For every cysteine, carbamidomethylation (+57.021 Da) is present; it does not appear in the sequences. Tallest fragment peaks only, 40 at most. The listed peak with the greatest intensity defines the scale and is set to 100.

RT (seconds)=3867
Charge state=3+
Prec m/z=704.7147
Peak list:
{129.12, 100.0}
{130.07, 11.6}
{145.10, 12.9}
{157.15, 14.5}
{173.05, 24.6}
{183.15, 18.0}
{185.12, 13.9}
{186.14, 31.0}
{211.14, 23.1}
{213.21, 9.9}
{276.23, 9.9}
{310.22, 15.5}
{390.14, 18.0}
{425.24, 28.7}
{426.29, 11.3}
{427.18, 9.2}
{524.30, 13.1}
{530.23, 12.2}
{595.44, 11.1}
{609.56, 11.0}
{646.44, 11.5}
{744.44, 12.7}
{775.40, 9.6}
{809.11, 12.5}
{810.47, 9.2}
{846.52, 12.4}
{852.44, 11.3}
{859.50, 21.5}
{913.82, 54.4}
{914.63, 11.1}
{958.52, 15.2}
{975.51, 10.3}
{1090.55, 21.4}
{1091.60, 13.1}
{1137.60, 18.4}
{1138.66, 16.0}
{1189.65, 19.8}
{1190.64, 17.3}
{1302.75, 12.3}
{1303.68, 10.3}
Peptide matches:
1. TGKPLVDVIVDEAEQKGTGR, probability 90%
PTMs: none
Error: +0.0 ppm
Bond coverage: 9 of 19
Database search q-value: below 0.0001
Protein match: 6-phosphogluconate dehydrogenase, decarboxylating (gnd, A0QYE7)
Residues: 256-275
Species: Mycolicibacterium smegmatis
Assigned peaks:
y1-H2O+: 157.15
y4+: 390.14
y11++: 595.44
y17+++: 609.56
y6+: 646.44
y7+: 775.40
b8+: 810.47
y8+: 846.52
y17++: 913.82
y9-NH3+: 958.52
y9+: 975.51
y10+: 1090.55
y10+ isotope: 1091.60
b11+: 1137.60
b11+ isotope: 1138.66
y11+: 1189.65
y11+ isotope: 1190.64
y12+: 1302.75
y12+ isotope: 1303.68

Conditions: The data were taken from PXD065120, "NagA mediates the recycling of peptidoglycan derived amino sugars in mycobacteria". Sample organism: Mycolicibacterium smegmatis. Recorded for this sample: material: whole cells; medium: Middlebrook 7H9; time: mid-exponential phase (OD600 0.8); genotype: nagA deletion mutant. Protein digestion was performed with trypsin. The instrument was Orbitrap Fusion. Fragment m/z values are accurate only to about 0.5.